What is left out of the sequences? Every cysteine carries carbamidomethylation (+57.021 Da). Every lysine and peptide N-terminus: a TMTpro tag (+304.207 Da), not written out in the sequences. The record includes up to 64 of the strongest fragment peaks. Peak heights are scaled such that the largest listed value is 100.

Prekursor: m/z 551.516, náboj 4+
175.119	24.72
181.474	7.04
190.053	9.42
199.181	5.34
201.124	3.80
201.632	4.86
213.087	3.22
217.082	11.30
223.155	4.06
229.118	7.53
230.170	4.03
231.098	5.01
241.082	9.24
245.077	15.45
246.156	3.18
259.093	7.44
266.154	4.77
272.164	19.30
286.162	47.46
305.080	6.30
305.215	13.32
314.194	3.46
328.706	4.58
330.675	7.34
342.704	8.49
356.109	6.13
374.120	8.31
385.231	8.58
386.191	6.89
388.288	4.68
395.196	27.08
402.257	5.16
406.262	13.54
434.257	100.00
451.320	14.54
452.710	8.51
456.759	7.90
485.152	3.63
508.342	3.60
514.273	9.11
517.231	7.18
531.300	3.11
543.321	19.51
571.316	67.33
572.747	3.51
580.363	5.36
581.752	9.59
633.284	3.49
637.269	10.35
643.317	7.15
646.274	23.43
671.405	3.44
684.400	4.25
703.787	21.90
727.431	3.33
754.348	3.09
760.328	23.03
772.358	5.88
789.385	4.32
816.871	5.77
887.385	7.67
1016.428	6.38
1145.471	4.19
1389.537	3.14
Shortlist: {"EHLLDEEEDEEEARR": "confident, 99%"}
PTMs: only the fixed ones
Calculated mass: 2202.0361 Da
Backbone bonds with an ion: 13 of 14
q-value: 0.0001
Organism: Mus musculus
Measured neutral mass: 2202.035 Da
Residues whose order the peaks leave open: A13-R14
Peak identities:
175.119	24.72 [y1]
181.474	7.04 [?]
190.053	9.42 [?]
199.181	5.34 [?]
201.124	3.80 [internal LD-CO]
201.632	4.86 [y3^2+]
213.087	3.22 [?]
217.082	11.30 [internal DE-CO]
223.155	4.06 [?]
229.118	7.53 [internal LD]
230.170	4.03 [?]
231.098	5.01 [internal EE-CO]
241.082	9.24 [internal EE-H2O]
245.077	15.45 [internal DE]
246.156	3.18 [?]
259.093	7.44 [internal EE]
266.154	4.77 [y4^2+]
272.164	19.30 [?]
286.162	47.46 [b2^2+]
305.080	6.30 [?]
305.215	13.32 [intact tag]
314.194	3.46 [y2-NH3]
328.706	4.58 [?]
330.675	7.34 [y5^2+]
342.704	8.49 [b3^2+]
356.109	6.13 [internal DEE-H2O]
374.120	8.31 [internal DEE]
385.231	8.58 [y3-NH3]
386.191	6.89 [y6-H2O^2+]
388.288	4.68 [?]
395.196	27.08 [y6^2+]
402.257	5.16 [y3]
406.262	13.54 [a1]
434.257	100.00 [b1]
451.320	14.54 [?]
452.710	8.51 [y7^2+]
456.759	7.90 [b5^2+]
485.152	3.63 [?]
508.342	3.60 [?]
514.273	9.11 [y4-NH3]
517.231	7.18 [y8^2+]
531.300	3.11 [y4]
543.321	19.51 [a2]
571.316	67.33 [b2]
572.747	3.51 [y9-H2O^2+]
580.363	5.36 [?]
581.752	9.59 [y9^2+]
633.284	3.49 [?]
637.269	10.35 [y10-H2O^2+]
643.317	7.15 [y5-NH3]
646.274	23.43 [y10^2+]
671.405	3.44 [?]
684.400	4.25 [b3]
703.787	21.90 [y11^2+]
727.431	3.33 [?]
754.348	3.09 [?]
760.328	23.03 [y12^2+]
772.358	5.88 [b10^2+]
789.385	4.32 [y6]
816.871	5.77 [y13^2+]
887.385	7.67 [y7-NH3]
1016.428	6.38 [y8-NH3]
1145.471	4.19 [y9-NH3]
1389.537	3.14 [y11-NH3]

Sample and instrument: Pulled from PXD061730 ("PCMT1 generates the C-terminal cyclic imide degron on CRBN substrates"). Species in the dataset: Homo sapiens and Mus musculus. Experimental condition: run type: fraction series; material: hippocampus; tmt channels: wild type and Crbn knockout mice (4 each); fraction: 14. The proteins underwent trypsin digestion. Instrument used: Orbitrap Eclipse. Fragmentation used: HCD.